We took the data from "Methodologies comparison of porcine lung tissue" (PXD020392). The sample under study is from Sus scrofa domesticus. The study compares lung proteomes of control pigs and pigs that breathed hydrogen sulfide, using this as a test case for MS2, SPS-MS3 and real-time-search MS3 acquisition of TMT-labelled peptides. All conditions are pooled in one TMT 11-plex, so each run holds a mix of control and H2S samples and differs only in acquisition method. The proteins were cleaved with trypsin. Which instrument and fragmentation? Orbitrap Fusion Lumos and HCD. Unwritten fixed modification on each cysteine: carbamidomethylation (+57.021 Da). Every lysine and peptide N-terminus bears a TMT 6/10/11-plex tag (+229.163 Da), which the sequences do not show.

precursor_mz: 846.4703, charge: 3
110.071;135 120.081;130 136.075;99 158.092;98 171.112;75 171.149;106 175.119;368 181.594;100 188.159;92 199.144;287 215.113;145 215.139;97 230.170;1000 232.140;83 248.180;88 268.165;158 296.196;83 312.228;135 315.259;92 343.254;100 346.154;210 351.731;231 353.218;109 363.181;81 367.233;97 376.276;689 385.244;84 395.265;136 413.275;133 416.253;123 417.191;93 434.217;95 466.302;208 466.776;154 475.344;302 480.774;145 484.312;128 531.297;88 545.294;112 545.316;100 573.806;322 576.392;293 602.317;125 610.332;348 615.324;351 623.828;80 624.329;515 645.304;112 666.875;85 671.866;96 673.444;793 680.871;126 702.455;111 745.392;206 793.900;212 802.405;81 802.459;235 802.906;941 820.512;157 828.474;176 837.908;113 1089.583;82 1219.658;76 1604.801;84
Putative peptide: KDEEEGTIEDLFPTVK 0.99
Mods: only the fixed ones
Elemental formula: C105[13C]12H188N21[15N]3O37
Matched intensity: 57%
Bond coverage: 14 of 15
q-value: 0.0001
Observed mass: 2536.389 Da
Stretches of unproven order: K1-D2
Interpreted peaks:
ion	m/z
imm(F)	120.081
internal TI	215.139
intact tag	230.170
b2²⁺	351.731
y1	376.276
b3²⁺	416.253
y2	475.344
b4²⁺	480.774
b5²⁺	545.294
b6²⁺	573.806
y3	576.392
b7-H2O²⁺	615.324
b7²⁺	624.329
b8-H2O²⁺	671.866
y4	673.444
b8²⁺	680.871
b2	702.455
b9²⁺	745.392
b10-H2O²⁺	793.900
b10²⁺	802.906
y5	820.512
b5	1089.583
b10	1604.801